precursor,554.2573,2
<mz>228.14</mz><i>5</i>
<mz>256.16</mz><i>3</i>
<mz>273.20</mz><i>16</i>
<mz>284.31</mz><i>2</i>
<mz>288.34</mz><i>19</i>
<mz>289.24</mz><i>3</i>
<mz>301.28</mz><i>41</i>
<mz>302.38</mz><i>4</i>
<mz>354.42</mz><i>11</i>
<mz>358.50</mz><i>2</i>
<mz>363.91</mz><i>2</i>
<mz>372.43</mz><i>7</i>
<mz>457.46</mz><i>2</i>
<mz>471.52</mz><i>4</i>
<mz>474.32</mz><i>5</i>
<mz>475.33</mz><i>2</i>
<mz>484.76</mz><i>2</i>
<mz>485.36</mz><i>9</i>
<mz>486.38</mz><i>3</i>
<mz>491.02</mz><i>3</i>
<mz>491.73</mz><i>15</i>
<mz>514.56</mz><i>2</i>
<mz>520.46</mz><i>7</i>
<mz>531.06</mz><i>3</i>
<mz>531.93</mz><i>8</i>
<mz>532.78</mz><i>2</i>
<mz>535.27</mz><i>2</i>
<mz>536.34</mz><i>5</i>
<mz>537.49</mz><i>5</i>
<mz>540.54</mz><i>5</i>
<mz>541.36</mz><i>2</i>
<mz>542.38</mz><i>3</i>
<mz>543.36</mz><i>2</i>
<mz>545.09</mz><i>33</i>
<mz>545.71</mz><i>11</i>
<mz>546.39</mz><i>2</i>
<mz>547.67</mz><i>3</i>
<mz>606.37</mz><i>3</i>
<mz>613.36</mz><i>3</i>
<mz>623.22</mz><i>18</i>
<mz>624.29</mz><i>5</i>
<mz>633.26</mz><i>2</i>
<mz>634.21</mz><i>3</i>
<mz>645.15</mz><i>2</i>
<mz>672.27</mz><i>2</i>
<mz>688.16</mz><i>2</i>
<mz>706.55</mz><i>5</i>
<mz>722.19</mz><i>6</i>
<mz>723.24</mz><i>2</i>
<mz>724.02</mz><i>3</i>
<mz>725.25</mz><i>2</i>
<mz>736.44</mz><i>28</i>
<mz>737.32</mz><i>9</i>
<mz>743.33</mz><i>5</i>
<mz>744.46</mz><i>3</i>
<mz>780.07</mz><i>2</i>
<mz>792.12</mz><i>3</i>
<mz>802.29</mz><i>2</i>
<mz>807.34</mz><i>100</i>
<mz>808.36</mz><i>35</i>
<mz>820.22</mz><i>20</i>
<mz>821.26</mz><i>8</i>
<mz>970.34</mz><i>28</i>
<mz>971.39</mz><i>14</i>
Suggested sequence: HYAIC[Methylthio]GEIR
Est. probability: 99%
Calculated monoisotopic mass: 1106.5001 Da
Explained intensity: 73%
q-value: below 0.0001
Species: Bemisia tabaci
Order not fixed by the main ion series: G6-E7, I8-R9
Labelled peaks:
288.34: y2 +IR
474.32: y4 +GE
623.22: y5 +C[Methylthio]
736.44: y6 +I
807.34: y7 +A
970.34: y8 +Y
301.28: b2 +HY
372.43: b3 +A
485.36: b4 +I
634.21: b5 +C[Methylthio]
820.22: b7 +GE
354.42: b3-H2O
802.29: b7-H2O
273.20: a2
545.09: parent-H2O^2
486.38: b4 M+1
624.29: y5 M+1
737.32: y6 M+1
808.36: y7 M+1
821.26: b7 M+1
971.39: y8 M+1

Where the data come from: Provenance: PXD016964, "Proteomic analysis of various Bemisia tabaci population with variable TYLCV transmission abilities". Sample species: Bemisia tabaci. Recorded for this sample: material: whole adult insects; medium: cotton seedlings. For digestion, trypsin was used. Instrument = LTQ Orbitrap Velos. Fragment m/z values are accurate only to about 0.5.